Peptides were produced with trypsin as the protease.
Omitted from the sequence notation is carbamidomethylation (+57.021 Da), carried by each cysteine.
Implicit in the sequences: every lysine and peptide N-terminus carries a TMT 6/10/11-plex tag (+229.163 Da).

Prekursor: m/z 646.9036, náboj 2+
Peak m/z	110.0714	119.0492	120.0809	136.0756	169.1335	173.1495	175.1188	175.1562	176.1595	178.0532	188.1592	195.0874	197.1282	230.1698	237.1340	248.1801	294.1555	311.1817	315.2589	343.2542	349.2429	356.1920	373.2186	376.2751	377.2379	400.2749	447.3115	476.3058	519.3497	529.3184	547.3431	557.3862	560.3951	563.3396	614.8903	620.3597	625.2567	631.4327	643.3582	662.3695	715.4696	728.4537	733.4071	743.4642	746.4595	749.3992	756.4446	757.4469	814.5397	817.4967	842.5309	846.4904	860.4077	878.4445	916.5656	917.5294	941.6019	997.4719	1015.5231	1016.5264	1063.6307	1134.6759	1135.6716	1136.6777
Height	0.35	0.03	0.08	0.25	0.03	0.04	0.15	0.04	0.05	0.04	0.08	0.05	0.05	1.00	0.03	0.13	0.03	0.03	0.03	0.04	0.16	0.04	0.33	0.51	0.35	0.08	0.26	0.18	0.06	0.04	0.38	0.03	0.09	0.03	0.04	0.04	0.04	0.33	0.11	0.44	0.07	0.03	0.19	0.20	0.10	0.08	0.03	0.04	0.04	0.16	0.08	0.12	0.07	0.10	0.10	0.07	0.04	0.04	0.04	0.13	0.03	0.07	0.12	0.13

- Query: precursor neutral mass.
  1291.793 Da, the result of (m/z minus 1.00728) times 2.

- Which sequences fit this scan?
  FVADALAK - firm, 99%

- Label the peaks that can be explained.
  F immonium: 120.08
tag ion: 230.17
a1: 349.24
y1: 376.28
b1: 377.24
y2: 447.31
b2: 476.31
a3: 519.35
b3: 547.34
y3: 560.40
y4: 631.43
b4: 662.37
y5-H2O: 728.45
b5: 733.41
y5: 746.46
y6: 817.50
b6: 846.49
y7: 916.57
b7: 917.53